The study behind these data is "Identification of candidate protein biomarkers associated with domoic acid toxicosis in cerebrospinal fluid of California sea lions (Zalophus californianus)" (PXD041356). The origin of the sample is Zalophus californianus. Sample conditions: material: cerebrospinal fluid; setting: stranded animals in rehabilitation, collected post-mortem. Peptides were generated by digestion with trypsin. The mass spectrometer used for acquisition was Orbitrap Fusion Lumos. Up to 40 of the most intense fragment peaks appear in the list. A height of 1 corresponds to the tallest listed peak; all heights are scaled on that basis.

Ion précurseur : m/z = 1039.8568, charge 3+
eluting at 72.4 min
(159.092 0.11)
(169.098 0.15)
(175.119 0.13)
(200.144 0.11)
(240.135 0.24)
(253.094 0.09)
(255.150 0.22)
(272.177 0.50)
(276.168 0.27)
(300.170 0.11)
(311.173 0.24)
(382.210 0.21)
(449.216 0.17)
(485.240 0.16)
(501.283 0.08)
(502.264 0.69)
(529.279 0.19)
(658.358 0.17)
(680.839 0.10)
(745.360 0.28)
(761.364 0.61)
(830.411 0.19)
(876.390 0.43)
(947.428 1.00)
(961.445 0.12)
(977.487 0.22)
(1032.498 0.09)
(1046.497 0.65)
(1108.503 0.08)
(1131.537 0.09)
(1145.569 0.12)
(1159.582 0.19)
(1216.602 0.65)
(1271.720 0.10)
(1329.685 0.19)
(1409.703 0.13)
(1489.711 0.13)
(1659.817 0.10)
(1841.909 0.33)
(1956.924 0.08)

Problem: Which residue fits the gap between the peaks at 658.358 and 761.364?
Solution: The match is cysteine (C): gap 103.006, residue mass 103.009.

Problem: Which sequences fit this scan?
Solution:
1) WLPAAAAFPVHDPASGAELGLVADCGVPETR (0.99)

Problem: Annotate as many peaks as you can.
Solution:
159.092  W immonium
169.098  int(PA)
175.119  y1
240.135  int(PAA)
253.094  int(HD)
272.177  a2
276.168  y2
300.170  b2
311.173  int(PAAA)
382.210  int(PAAAA)
449.216  int(PVHD)
485.240  y4-NH3
502.264  y4
529.279  int(PAAAAF)
658.358  y6
761.364  y7
876.390  y8
947.428  y9
1046.497  y10
1145.569  y23^2+
1159.582  y11
1216.602  y12
1329.685  y13
1409.703  y29^2+
1841.909  y19
1956.924  y20

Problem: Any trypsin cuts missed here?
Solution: Missed sites: 0.